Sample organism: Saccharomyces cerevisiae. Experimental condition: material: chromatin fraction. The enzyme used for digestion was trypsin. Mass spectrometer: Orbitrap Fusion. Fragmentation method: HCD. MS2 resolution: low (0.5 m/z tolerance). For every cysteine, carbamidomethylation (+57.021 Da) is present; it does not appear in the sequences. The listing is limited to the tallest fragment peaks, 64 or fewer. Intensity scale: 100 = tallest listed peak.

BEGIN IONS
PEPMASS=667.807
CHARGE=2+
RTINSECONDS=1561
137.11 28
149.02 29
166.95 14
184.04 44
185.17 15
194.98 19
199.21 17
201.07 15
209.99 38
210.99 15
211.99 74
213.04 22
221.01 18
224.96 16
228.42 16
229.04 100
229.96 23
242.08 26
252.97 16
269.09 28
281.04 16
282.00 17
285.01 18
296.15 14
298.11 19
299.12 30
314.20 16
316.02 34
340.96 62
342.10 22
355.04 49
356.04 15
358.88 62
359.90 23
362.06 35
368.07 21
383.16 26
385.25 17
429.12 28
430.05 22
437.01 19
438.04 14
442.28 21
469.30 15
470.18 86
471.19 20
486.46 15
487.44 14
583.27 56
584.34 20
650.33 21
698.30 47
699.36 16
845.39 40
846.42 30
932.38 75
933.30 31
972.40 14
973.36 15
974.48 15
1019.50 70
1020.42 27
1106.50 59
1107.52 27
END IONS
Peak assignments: 269.09 (y2 +NK[+8.0142]), 383.16 (y3 +N), 470.18 (y4 +S), 583.27 (y5 +I), 698.30 (y6 +D), 845.39 (y7 +F), 932.38 (y8 +S), 1019.50 (y9 +S), 1106.50 (y10 +S), 229.04 (b2 +NN), 316.02 (b3 +S), 137.11 (y1-H2O), 211.99 (b2-NH3), 298.11 (b3-H2O), 299.12 (b3-NH3), 201.07 (a2), 471.19 (y4 iso1), 584.34 (y5 iso1), 699.36 (y6 iso1), 933.30 (y8 iso1), 1020.42 (y9 iso1), 1107.52 (y10 iso1)
Proposed peptide: NNSSSFDISNNK[+8.0142], probability 0.99
Theoretical neutral mass: 1333.5990 Da; Bonds covered: 9 of 11; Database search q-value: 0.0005; Protein match: Nucleolar protein 13 (NOP13, P53883); Precursor neutral mass: 1333.599 Da; Order not shown by the fragments: N11-K12